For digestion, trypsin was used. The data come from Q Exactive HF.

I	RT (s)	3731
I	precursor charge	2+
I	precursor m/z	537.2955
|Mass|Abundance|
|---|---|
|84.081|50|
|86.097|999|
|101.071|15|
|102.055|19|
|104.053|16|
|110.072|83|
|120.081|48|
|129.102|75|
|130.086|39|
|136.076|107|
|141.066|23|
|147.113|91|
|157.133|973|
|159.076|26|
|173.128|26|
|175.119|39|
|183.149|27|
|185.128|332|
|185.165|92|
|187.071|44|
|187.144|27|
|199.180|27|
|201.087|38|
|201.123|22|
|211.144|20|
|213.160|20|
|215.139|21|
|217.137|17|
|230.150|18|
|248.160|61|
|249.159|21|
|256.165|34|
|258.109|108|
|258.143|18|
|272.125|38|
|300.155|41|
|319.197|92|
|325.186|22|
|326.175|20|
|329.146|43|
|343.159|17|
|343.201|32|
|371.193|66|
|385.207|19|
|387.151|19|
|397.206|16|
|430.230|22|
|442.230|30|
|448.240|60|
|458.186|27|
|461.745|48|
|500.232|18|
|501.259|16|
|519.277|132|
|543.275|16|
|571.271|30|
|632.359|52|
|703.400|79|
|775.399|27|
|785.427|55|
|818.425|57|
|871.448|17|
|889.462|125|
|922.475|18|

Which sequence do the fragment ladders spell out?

Precursor (2+) at m/z 537.2955: neutral mass 1072.576 Da.

y ladder as read from the C-terminus, with water plus a proton (19.018) as the base:
y1 147.113: +128.095 = K
y2 248.160: +101.047 = T
y3 319.197: +71.037 = A
y4 448.240: +129.043 = E
y5 519.277: +71.037 = A
y6 632.359: +113.082 = L/I
y7 703.400: +71.041 = A
y8 818.425: +115.025 = D
y9 889.462: +71.037 = A
Spacing between the final y ion and MH+: 184.12 = possibly A + L/I

The b series goes from the N-terminus, and its starting value is a proton (1.007):
b2 185.128: +184.121 = possibly A + L/I
b3 256.165: +71.037 = A
b4 371.193: +115.028 = D
b5 442.230: +71.037 = A

Putting the steps together: <184.121>ADALAEATK. This is not a full sequence. Leu and Ile weigh the same, so both are written L.

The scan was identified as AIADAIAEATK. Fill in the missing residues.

184.121 = AI (calculated 184.121)
The whole peptide comes to 1072.576 Da, against 1072.576 measured.

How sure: firm
Peak assignments: 86.097 = imm(L/I), 157.133 = a2, 185.128 = b2, 519.277 = y5, 889.462 = y9, 258.109 = int. ADA, 319.197 = y3, 147.113 = y1, 703.400 = y7, 129.102 = y1-H2O, 371.193 = b4, 248.160 = y2, 448.240 = y4, 818.425 = y8, 632.359 = y6, 84.081 = imm(K-NH3), 187.071 = int. AD, 300.155 = int. IAD, 130.086 = y1-NH3, 272.125 = int. AEA, 201.087 = int. AE, 256.165 = b3, 343.201 = y7-H2O^2, 442.230 = b5, 159.076 = int. AD-CO, 430.230 = y4-H2O, 385.207 = int. AIAE, 102.055 = imm(E), 230.150 = y2-H2O, 871.448 = y9-H2O